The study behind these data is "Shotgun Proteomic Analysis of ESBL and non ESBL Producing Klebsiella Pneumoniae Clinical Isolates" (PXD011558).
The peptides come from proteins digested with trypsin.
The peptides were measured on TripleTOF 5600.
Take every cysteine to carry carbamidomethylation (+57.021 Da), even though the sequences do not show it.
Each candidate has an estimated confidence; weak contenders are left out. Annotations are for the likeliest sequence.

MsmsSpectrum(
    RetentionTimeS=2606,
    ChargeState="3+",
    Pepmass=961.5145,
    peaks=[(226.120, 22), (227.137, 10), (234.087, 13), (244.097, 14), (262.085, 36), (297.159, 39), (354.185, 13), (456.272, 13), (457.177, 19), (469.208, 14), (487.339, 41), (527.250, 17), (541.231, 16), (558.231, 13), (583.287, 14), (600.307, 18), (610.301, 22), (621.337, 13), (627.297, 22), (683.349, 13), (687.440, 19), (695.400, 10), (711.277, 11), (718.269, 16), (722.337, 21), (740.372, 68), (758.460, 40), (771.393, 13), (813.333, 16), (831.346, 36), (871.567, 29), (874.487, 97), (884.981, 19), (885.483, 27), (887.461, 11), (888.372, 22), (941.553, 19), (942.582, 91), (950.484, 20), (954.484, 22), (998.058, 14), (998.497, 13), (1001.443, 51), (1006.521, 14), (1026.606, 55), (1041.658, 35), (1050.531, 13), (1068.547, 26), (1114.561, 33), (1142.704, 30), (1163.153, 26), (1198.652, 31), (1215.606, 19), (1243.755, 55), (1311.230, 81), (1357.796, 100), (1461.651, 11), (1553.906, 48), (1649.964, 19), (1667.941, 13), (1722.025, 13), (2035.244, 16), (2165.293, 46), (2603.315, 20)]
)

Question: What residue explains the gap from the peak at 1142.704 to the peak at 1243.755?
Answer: The two peaks differ by 101.051; this matches threonine (T), residue mass 101.048.

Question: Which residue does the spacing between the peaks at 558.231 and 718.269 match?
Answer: The spacing comes out at 160.038. That corresponds to cysteine (C) with carbamidomethylation, residue mass 160.031.

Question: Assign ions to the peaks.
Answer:
1357.796	y13
874.487	y25^3
942.582	y9
1311.230	y25^2
1243.755	y12
1026.606	y20^2
1001.443	b9
1553.906	y15
2165.293	y21
487.339	y4
758.460	y7
297.159	int PQA
831.346	b7
262.085	b2
1041.658	y10
1114.561	b10
1198.652	y23^2
1142.704	y11
871.567	y8
885.483	y17^2 13C
1163.153	y22^2
226.120	int PQ
888.372	b8
627.297	int PQACIG
884.981	y17^2
457.177	int CPQA
687.440	y6
941.553	y18^2
1215.606	b11
1649.964	y16-H2O
718.269	b6
2035.244	y20-NH3
813.333	b7-H2O
998.058	y19^2
1667.941	y16
234.087	a2
558.231	b5

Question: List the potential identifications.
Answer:
  TCPQACIGIITNPVNTTVAIAAEVLKK, 99%